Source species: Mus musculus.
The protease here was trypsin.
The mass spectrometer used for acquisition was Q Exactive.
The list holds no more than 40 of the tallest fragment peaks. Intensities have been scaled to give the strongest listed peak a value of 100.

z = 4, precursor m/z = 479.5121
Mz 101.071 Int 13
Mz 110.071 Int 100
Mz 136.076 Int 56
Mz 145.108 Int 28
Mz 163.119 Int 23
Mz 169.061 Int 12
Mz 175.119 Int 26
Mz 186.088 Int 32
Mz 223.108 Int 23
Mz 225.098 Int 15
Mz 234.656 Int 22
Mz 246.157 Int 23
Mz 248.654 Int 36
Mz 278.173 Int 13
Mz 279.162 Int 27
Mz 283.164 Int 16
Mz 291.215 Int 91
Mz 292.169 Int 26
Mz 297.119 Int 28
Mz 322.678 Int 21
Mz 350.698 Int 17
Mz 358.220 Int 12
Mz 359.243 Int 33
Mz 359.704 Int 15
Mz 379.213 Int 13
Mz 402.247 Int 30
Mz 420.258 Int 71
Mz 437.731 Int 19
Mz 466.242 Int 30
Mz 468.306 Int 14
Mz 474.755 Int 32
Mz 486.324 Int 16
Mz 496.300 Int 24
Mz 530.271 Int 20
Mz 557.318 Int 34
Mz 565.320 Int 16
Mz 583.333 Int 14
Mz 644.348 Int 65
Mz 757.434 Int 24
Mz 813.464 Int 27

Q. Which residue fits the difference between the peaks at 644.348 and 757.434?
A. They sit 113.086 apart, and that matches leucine or isoleucine (L/I) (residue mass 113.084).

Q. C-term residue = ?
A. Lysine, i.e. K.

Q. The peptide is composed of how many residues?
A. It contains 14 residues.

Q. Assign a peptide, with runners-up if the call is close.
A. (itraq4)-TIHSYQGQVISHEK(itraq4)
Confidence: confident, 99%
Other possibilities: none in contention

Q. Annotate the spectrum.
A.
110.071  Imm-H
291.215  y1
420.258  y2
644.348  y4
136.076  Imm-Y
248.654  b3++
557.318  y3
359.243  b2
186.088  internal QG
466.242  b7++
402.247  y2-H2O
145.108  intact tag
279.162  y3++
292.169  b4++
496.300  b3
757.434  y5
246.157  b1
322.678  y4++
530.271  b8++
437.731  b6++
565.320  b4-H2O
283.164  b4-H2O++
225.098  internal HS
468.306  a3
583.333  b4
101.071  Imm-Q

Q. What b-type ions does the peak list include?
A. b1, b2, b3, b4, b6, b7 and b8.